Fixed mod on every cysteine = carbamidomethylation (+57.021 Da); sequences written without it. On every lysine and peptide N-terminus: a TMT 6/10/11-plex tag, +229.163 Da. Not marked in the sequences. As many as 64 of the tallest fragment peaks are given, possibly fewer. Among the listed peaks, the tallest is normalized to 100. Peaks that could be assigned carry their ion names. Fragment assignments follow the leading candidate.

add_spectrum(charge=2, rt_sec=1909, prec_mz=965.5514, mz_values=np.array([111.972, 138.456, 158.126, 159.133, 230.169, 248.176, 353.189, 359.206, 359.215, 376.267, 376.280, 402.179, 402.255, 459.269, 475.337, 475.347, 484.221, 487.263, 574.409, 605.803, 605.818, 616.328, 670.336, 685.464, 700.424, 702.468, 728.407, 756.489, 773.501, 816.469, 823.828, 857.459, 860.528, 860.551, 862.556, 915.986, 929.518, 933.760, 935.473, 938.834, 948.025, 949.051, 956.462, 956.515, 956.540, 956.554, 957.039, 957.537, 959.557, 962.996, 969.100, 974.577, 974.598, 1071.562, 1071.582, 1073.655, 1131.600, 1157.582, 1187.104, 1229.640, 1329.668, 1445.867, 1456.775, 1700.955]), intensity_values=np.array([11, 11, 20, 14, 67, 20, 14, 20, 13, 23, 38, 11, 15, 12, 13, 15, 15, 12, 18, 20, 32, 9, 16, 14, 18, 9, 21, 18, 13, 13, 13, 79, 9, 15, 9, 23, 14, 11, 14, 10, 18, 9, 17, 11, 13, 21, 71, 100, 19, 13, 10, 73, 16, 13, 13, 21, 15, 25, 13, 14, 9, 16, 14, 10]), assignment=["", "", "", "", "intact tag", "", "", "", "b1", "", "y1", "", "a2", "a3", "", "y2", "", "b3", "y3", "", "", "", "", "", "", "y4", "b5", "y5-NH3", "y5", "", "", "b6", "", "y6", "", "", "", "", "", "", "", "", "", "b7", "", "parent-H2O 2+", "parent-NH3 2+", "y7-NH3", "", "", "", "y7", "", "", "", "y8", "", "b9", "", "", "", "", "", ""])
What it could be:
1) EAGQLEVNSAQVVK, 99%
Mods: only the fixed ones | Chemical formula: C78[13C]8H146N20[15N]2O27 | Calculated monoisotopic mass: 1929.0937 Da | Error: -2.8 ppm | Explained intensity: 51% | Bonds covered: 11 of 13 | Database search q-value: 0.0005 | Neutral mass: 1929.088 Da | Order taken from the database: A2-G3, Q4-L5

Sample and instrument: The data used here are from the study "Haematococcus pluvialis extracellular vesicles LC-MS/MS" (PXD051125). Conditions of this sample: organism: Haematococcus pluvialis; material: extracellular vesicles from culture medium; treatment: high light (350 µmol/m2/s) and sodium acetate (45 mM) stress; extract: exosome protein extraction kit, tryptic peptides; method: TMT labelling, HPLC fractionation, LC-MS/MS. Digestion protease: trypsin.